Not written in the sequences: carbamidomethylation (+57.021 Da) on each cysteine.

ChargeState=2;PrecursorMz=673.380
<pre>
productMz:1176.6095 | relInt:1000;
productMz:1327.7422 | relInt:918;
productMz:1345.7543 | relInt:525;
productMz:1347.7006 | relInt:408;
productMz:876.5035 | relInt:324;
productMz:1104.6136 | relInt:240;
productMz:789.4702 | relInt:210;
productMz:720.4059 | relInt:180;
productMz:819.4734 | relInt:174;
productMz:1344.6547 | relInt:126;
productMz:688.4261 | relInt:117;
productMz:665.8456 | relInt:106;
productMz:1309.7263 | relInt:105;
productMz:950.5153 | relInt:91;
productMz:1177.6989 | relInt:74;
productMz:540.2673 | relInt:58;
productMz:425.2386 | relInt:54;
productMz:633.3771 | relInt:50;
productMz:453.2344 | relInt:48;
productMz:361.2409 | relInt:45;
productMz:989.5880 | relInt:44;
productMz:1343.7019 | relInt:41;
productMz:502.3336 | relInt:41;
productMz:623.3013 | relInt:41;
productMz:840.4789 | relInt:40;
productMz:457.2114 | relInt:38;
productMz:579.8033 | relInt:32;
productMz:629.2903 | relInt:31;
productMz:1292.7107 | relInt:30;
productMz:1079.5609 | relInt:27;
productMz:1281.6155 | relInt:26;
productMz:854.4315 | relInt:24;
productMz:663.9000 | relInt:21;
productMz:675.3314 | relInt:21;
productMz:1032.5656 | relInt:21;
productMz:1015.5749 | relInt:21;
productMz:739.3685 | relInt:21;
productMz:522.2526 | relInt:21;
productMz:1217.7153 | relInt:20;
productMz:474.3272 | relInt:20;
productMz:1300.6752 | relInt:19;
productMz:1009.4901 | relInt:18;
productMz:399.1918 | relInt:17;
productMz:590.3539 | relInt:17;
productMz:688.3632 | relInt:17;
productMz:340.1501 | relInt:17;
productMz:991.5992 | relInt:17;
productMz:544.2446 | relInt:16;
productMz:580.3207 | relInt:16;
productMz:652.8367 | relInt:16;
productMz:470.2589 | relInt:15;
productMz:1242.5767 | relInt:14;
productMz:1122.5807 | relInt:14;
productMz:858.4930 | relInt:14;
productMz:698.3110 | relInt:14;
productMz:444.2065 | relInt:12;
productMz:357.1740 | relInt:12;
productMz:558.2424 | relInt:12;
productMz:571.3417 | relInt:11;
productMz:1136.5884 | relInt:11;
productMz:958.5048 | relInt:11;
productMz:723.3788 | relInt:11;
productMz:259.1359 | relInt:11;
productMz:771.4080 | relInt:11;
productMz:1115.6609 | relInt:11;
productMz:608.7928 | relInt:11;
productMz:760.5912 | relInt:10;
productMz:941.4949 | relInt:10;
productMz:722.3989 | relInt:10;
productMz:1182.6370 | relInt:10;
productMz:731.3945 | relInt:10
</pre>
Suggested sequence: QIDLSTVDLK[hydroxyisobutyryl]K
Confidence: highly likely
Competing matches: QIDLSTVDLKK[hydroxyisobutyryl] (less likely)
Positional isomers that this scan does not fully resolve.
Modified residues: hydroxyisobutyrylation on K10
Theoretical neutral mass: 1344.7500 Da
Matched intensity: 30%
Cleavages seen: 8 of 10
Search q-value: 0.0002
Species: Mus musculus
Measured neutral mass: 1344.745 Da
Annotated peaks, assuming the first: 340.15 b3-NH3, 357.17 b3, 361.24 y2, 453.23 b4-NH3, 470.26 b4, 474.33 y3, 540.27 b5-NH3, 571.34 y4-H2O, 688.43 y5, 789.47 y6, 854.43 b8-H2O, 858.49 y7-H2O, 876.50 y7, 989.59 y8, 1104.61 y9, 1182.64 b10-NH3, 1217.72 y10, 1345.75 prec

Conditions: The specimen is from Mus musculus. Conditions of this sample: material: kidney. Peptides were produced with trypsin as the protease. The measurements were made on timsTOF Pro. Fragments with a clear isotope pattern were recalculated as singly charged ions.